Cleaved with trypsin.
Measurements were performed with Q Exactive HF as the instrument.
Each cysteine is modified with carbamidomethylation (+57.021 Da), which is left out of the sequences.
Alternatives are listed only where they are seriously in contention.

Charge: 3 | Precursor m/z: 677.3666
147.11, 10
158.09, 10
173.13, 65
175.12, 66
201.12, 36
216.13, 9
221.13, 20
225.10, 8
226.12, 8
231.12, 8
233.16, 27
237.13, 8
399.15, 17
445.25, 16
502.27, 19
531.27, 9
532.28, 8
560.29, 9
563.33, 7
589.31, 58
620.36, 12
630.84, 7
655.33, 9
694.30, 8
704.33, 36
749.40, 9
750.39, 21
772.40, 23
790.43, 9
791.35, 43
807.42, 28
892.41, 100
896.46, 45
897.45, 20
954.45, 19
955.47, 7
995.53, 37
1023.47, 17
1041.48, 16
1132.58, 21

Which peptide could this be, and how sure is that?
SIASKPADKHVFEINAFR, 99%

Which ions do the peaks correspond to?
175.12  y1
620.36  y5
749.40  y6
896.46  y7
995.53  y8
1132.58  y9
630.84  y10^2
772.40  y13^2
201.12  b2
158.09  y1-NH3
173.13  a2

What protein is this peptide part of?
Uncharacterized protein (DPMN_149689, A0A9D4FD58), residues 483 to 500.

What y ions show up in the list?
y1, y5, y6, y7, y8, y9, y10 and y13.